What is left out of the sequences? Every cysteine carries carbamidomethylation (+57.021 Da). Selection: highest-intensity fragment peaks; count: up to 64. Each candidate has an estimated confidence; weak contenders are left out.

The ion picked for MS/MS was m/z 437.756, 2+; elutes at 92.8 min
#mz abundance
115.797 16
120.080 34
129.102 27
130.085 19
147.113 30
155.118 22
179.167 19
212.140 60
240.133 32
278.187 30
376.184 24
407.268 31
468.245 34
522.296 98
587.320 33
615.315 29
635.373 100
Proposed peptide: [-17.0265]-QKLDFLK
Assignment confidence: 99%
Molecular formula: C42H67N9O11
Share of listed intensity explained: 86%
Bonds covered: 5 of 6
From protein: Transmembrane 9 superfamily member 2 (Tm9sf2, Q66HG5)
Protein positions: 137-143
Taxon: Rattus norvegicus
Order taken from the database: Q1-K2
Ions assigned: y5 at 635.373, y4 at 522.296, a2 at 212.140, b4 at 468.245, imm(F) at 120.080, a5 at 587.320, b2 at 240.133, y3 at 407.268, y1 at 147.113, b5 at 615.315, y1-H2O at 129.102, int LDF at 376.184, y1-NH3 at 130.085

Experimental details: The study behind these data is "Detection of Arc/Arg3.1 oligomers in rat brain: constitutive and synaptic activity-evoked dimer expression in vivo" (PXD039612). The sample analysed here came from Rattus norvegicus. The proteins had been digested by trypsin. Spectra from Orbitrap Exploris 480, fragmentation method HCD.